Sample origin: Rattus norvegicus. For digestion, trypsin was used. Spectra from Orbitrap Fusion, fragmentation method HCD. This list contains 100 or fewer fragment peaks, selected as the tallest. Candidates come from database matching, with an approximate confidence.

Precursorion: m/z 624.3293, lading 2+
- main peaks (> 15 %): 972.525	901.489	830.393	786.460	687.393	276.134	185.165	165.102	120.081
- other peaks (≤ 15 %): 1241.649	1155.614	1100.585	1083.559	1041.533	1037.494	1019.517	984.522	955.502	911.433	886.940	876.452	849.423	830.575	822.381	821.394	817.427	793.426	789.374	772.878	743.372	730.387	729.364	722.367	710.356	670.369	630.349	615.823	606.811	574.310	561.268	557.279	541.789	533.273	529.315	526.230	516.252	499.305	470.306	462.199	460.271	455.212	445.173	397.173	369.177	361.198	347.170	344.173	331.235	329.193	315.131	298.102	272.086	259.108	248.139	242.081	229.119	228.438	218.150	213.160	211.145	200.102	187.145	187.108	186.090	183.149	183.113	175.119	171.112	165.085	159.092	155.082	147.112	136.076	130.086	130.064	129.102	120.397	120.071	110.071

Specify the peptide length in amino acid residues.
Residue count: 10.

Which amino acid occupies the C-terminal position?
The residue is arginine (R).

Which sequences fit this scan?
FQADVLNVWR - near certain

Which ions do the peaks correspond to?
175.119  y1 +R
361.198  y2 +W
460.271  y3 +V
574.310  y4 +N
687.393  y5 +L
786.460  y6 +V
901.489  y7 +D
972.525  y8 +A
1100.585  y9 +Q
276.134  b2 +FQ
347.170  b3 +A
462.199  b4 +D
561.268  b5 +V
344.173  y2-17
557.279  y4-17
670.369  y5-17
955.502  y8-17
1083.559  y9-17
541.789  y9-18^2
259.108  b2-17
445.173  b4-17
248.139  a2
533.273  a5
615.823  parent-17^2
185.165  int. VL-28
200.102  int. QA
213.160  int. VL
315.131  int. QAD
120.081  F immonium
159.092  W immonium

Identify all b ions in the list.
b2, b3, b4 and b5.

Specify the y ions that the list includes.
y1, y2, y3, y4, y5, y6, y7, y8 and y9.